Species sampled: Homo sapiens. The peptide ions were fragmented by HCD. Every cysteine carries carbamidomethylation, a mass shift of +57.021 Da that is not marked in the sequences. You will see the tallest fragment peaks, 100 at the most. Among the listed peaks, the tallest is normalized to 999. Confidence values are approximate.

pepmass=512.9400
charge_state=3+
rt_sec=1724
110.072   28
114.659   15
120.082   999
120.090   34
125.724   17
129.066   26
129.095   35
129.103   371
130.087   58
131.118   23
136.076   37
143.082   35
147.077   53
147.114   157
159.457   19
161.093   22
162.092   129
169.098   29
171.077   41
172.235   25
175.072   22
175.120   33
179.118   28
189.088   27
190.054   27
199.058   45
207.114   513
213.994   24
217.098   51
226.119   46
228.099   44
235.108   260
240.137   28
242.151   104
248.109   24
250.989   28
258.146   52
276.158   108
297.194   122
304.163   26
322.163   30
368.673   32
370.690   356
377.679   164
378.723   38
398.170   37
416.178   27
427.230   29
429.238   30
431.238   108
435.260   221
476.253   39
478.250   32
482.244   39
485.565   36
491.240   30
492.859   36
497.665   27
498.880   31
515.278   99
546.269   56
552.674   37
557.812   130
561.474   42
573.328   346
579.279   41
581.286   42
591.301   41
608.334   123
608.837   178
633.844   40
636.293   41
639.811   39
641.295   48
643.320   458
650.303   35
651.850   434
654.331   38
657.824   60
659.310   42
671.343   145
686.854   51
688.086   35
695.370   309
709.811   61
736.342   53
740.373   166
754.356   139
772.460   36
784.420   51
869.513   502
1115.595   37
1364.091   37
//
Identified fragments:
147.114,y1 +K
276.158,y2 +E
573.328,y5 +PTV
772.460,y7 +AK
869.513,y8 +P
435.260,y8 2+
557.812,y11 2+ +GST
608.334,y12 2+ +T
651.850,y13 2+ +S
695.370,y14 2+ +S
235.108,b2 +FS
129.103,y1-H2O
130.087,y1-NH3
258.146,y2-H2O
217.098,b2-H2O
207.114,a2
147.077,SS-CO internal
161.093,ST-CO internal
169.098,PA internal
171.077,ST-H2O internal
175.072,SS internal
189.088,ST internal
297.194,PAK internal
120.082,imm(F)
608.837,y12 2+ isotope
Ranked matches:
1. FSSTGSTPAKPTVEK (90%)
Modified residues: none
Calculated monoisotopic mass: 1535.7831 Da
Mass error: +9.8 ppm
Neutral mass: 1535.798 Da
Residues the ladder does not order: G5-T7, A9-K10, P11-V13